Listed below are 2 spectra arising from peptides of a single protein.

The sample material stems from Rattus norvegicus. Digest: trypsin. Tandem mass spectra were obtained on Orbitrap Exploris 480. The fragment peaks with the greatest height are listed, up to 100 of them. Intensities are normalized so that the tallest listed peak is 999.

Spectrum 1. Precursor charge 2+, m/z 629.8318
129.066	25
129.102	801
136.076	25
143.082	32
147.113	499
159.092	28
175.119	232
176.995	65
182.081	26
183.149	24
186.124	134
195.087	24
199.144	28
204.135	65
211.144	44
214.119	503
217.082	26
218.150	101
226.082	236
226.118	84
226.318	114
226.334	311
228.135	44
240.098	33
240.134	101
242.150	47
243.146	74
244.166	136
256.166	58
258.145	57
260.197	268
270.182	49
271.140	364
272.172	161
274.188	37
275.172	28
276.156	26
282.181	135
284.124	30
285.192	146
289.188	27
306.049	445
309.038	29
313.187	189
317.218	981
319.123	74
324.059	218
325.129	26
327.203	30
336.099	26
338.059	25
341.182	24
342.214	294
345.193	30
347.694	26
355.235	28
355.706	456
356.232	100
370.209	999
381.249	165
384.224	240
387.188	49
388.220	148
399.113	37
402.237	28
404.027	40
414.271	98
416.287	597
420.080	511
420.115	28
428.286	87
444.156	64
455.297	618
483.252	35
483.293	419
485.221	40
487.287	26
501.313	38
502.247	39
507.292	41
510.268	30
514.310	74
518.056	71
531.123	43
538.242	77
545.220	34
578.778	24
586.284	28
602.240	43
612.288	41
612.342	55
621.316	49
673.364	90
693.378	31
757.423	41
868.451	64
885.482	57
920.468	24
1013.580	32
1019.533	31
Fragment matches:
y7-18(2+) 370.209
y1-18 129.102
y1 147.113
y2 218.150
y4 428.286
y8-17 868.451
y8 885.482
y6-17 612.342
p-17(2+) 621.316
b5-18 612.288
y9(2+) 507.292
y7 757.423
b4-17 485.221
b4 502.247
y9 1013.580
Candidates, best first:
* MNKQQNSPLAK (confidence 98%)

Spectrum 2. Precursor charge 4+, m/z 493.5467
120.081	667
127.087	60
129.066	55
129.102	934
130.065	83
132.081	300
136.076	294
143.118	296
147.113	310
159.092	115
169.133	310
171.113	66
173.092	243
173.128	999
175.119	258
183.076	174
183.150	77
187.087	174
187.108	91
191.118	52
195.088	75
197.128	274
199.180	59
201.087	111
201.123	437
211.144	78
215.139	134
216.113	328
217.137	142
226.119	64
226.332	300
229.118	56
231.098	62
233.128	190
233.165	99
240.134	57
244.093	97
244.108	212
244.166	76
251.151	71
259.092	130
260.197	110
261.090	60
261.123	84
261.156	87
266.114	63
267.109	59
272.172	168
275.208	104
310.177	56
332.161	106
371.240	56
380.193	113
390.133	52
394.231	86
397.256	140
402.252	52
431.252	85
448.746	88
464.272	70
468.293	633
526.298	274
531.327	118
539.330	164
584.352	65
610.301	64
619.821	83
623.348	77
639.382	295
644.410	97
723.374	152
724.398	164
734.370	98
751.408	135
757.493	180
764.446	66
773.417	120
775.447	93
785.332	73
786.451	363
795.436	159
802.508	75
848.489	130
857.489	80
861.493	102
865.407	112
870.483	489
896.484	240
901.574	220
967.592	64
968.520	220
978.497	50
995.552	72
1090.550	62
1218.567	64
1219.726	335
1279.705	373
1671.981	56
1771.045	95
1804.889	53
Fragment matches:
a2 173.128
y4 468.293
y8 870.483
b2 201.123
immonium Y 136.076
y1 175.119
y2 272.172
y5 539.330
internal PYA 332.161
y16 1771.045
internal VAHR 464.272
internal AAP 240.134
y15 1671.981
y3 371.240
Candidates, best first:
* SLVAHRVPLKPYAAPVPR (confidence 99%)
Looks chimeric with: EAFLEHLK [z=2] - y1 147.113, b2 201.087, y2 260.197, y3 397.256, y4 526.298, y5 639.382, y6 786.451, y7 857.489

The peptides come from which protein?
Misshapen-like kinase 1 (Mink1, F1LP90).

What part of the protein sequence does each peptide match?
MNKQQNSPLAK (530-540), SLVAHRVPLKPYAAPVPR (582-599).

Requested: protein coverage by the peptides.
Coverage 2% (29/1336 residues).